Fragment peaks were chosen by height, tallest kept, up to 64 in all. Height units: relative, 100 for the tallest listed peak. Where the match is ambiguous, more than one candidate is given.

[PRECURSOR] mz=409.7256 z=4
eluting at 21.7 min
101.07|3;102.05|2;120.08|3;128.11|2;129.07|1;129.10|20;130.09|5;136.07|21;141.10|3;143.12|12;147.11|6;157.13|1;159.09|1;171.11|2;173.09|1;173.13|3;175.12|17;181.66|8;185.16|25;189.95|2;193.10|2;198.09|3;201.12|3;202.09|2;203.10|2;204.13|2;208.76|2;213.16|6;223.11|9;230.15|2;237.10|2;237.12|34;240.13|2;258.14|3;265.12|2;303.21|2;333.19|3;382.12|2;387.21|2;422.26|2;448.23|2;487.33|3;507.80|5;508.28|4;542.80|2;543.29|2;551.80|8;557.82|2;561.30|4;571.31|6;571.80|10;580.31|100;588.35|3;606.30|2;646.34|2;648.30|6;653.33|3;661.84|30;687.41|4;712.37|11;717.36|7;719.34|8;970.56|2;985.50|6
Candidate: LVTYGSD(cam)RAEALKR (fairly high)
Molecular formula: C70H118N22O23
Calculated mass: 1634.8740 Da
Error: -0.4 ppm
Bonds covered: 10 of 13
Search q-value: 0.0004
Source protein: Propionyl-CoA carboxylase alpha chain, mitochondrial (Pcca, Q91ZA3)
Peak identities: 175.12 is y1; 303.21 is y2; 487.33 is y4; 687.41 is y6; 422.26 is y7²⁺; 508.28 is y8²⁺; 551.80 is y9²⁺; 580.31 is y10²⁺; 387.21 is y10³⁺; 661.84 is y11²⁺; 712.37 is y12²⁺; 213.16 is b2; 542.80 is y9-H2O²⁺; 543.29 is y9-NH3²⁺; 571.31 is y10-H2O²⁺; 571.80 is y10-NH3²⁺; 653.33 is y11-NH3²⁺; 185.16 is a2; 173.13 is int(VT-CO); 201.12 is int(VT); 237.12 is int(TY-CO); 265.12 is int(TY); 102.05 is imm(E); 136.07 is imm(Y)

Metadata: Source species: Mus musculus. Conditions of this sample: material: keratinocytes; genotype: Cre-inducible TurboID-MAP3K1 transgenic. Proteolytic enzyme: trypsin. Instrument: Orbitrap Eclipse (fragmentation by HCD).